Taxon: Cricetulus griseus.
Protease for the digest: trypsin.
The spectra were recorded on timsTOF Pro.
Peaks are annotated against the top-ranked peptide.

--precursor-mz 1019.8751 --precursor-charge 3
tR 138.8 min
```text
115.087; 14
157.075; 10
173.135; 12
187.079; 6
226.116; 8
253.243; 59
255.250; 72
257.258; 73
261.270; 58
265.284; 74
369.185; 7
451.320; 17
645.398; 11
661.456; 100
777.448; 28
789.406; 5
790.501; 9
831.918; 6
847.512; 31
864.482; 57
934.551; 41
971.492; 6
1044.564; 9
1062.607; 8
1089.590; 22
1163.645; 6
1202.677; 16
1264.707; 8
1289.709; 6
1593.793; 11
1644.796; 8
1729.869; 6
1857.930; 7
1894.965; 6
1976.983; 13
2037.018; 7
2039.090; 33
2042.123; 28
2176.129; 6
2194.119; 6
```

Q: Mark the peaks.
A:
m/z 451.320: y_1
m/z 661.456: y_3
m/z 790.501: y_4
m/z 847.512: y_5
m/z 934.551: y_6
m/z 1062.607: y_7
m/z 1264.707: y_9
m/z 2194.119: y_18
m/z 777.448: b_4
m/z 864.482: b_5
m/z 1089.590: b_7
m/z 1202.677: b_8
m/z 1289.709: b_9
m/z 1593.793: b_12
m/z 1894.965: b_15
m/z 2176.129: y_18-H2O

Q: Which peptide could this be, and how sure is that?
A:
- [+304.2071]-LDIMSPQLSC[+57.0215]GSSLTTQSGEPLK[+304.2071] - 0.99

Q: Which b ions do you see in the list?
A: b4, b5, b7, b8, b9, b12 and b15.

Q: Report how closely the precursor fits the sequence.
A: The mass error is +0.5 ppm, as the calculated m/z is 1019.8746.

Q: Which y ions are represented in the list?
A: y1, y3, y4, y5, y6, y7, y9 and y18.

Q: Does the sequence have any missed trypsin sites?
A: There are none.